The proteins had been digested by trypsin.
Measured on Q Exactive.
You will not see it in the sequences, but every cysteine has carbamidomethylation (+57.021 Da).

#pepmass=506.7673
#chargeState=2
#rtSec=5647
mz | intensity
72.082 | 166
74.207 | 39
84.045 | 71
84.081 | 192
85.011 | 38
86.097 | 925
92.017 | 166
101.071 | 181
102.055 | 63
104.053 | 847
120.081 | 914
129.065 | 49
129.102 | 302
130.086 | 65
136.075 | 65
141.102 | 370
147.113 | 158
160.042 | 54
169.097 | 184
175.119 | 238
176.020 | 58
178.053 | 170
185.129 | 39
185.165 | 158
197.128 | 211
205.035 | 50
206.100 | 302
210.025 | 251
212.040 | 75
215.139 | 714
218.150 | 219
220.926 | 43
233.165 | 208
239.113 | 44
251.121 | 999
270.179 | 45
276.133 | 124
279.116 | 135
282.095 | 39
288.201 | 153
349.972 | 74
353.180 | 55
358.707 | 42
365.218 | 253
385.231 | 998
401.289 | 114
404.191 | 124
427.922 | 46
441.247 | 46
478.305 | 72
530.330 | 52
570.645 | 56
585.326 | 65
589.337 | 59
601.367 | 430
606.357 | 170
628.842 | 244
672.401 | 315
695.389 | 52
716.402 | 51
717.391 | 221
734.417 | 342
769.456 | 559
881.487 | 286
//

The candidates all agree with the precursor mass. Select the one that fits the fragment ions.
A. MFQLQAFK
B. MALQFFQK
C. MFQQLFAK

Choice C, MFQQLFAK.

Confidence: 99%
Peak annotations: [(84.045, "imm Q-17"), (84.081, "imm K-17"), (86.097, "imm L/I"), (101.071, "imm Q"), (104.053, "imm M"), (120.081, "imm F"), (129.102, "y1-18"), (130.086, "y1-17"), (147.113, "y1"), (218.150, "y2"), (251.121, "a2"), (276.133, "int(FQ)"), (279.116, "b2"), (365.218, "y3"), (404.191, "int(FQQ)"), (441.247, "y7^2"), (478.305, "y4"), (589.337, "y5-17"), (606.357, "y5"), (717.391, "y6-17"), (734.417, "y6"), (881.487, "y7")]